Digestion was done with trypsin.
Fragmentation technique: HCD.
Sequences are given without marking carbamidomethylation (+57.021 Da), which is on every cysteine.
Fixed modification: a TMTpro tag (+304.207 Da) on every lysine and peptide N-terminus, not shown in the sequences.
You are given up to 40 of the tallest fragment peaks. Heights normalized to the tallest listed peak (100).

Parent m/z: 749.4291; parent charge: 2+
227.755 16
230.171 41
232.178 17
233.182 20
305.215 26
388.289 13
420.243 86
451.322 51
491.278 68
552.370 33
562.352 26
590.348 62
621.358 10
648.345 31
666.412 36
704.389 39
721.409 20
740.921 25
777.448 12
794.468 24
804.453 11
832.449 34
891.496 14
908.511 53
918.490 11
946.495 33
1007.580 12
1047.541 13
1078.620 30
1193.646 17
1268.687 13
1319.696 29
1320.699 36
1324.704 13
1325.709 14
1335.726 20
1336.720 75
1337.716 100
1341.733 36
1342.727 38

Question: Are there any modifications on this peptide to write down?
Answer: No modification to report.

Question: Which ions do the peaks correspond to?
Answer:
  420.243 b1
  491.278 b2
  590.348 b3
  908.511 y5
  451.322 y1
  704.389 b4
  666.412 y3
  832.449 b5
  552.370 y2
  946.495 b6
  1078.620 y7
  562.352 a3
  305.215 cleaved tag
  740.921 p-NH3²⁺
  794.468 y4
  891.496 y5-NH3
  1047.541 b7
  777.448 y4-NH3
  1007.580 y6
  804.453 a5

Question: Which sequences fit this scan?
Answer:
1) DAVNQNTK - 99%